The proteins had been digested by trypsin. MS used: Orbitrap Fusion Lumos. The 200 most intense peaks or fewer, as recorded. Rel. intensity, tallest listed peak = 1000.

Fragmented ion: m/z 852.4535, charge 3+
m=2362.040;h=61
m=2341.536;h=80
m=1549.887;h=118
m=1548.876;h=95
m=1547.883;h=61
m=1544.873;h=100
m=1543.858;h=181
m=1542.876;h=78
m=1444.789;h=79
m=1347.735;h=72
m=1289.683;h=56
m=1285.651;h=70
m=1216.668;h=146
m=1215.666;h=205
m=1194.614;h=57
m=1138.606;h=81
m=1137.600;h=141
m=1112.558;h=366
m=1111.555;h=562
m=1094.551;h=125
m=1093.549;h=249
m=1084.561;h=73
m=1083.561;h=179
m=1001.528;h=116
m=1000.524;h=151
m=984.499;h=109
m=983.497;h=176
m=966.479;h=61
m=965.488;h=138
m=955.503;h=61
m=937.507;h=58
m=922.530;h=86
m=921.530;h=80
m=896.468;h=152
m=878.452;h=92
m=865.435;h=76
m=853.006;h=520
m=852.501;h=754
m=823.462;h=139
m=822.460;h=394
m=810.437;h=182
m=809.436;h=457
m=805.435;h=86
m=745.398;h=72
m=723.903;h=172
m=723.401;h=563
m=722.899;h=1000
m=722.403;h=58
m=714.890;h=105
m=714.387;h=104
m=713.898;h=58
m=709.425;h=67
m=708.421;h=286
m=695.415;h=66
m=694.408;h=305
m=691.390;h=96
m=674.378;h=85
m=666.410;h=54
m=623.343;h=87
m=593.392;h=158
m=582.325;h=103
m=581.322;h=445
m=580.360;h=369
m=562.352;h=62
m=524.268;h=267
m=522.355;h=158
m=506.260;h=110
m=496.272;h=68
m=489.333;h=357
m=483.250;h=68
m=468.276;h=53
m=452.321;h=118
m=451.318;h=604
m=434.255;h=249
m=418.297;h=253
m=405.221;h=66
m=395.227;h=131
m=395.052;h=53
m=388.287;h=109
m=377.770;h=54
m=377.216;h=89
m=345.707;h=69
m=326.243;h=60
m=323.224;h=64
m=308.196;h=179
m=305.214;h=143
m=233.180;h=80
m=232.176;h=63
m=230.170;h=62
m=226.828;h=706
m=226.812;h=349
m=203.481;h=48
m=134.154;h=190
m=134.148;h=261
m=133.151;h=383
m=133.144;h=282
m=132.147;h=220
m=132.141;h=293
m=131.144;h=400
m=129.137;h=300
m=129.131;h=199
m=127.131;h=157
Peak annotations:
- y1 +K(+304.21), 451.318
- y2 +E, 580.360
- y3 +Q, 708.421
- y4 +N, 822.460
- y5 +V, 921.530
- y7 +SE, 1137.600
- y9 +PL, 1347.735
- y9++, 674.378
- y10 +P, 1444.789
- y10++, 722.899
- b1 +(+304.21)-E, 434.255
- b2 +F, 581.322
- b3 +I, 694.408
- b4 +D, 809.436
- b5 +S, 896.468
- b6 +S, 983.497
- b7 +Q, 1111.555
- y2-H2O, 562.352
- y3-NH3, 691.390
- y3-H2O++, 345.707
- y4-NH3, 805.435
- y10-H2O++, 713.898
- y10-NH3++, 714.387
- b5-H2O, 878.452
- b6-H2O, 965.488
- b7-H2O, 1093.549
- a3, 666.410
- a6, 955.503
- a7, 1083.561
- PPL internal, 308.196
- PPLS internal, 395.227
- PPLSE internal, 524.268
- whole tag, 305.214
- reporter, 127.131
- reporter, 129.131
- reporter, 129.137
- reporter, 131.144
- reporter, 132.141
- reporter, 132.147
- reporter, 133.144
- reporter, 133.151
- reporter, 134.148
- reporter, 134.154
- y1 M+1, 452.321
- b2 M+1, 582.325
- b3 M+1, 695.415
- y3 M+1, 709.425
- y10-NH3++ M+1, 714.890
- y10++ M+1, 723.401
- y10++ M+2, 723.903
- b4 M+1, 810.437
- y4 M+1, 823.462
- y5 M+1, 922.530
- b6 M+1, 984.499
- a7 M+1, 1084.561
- b7-H2O M+1, 1094.551
- b7 M+1, 1112.558
- y7 M+1, 1138.606
Best hit: (+304.21)-EFIDSSQPPLSEVNQEK(+304.21) - high, 99%
Modified residues: a TMTpro tag on the N-terminus and a TMTpro tag on K17 | Elemental formula: C100[13C]14H181N23[15N]4O38 | Calculated monoisotopic mass: 2554.3412 Da | Precursor error: -1.0 ppm | Matched intensity: 66% | Bonds covered: 14 of 16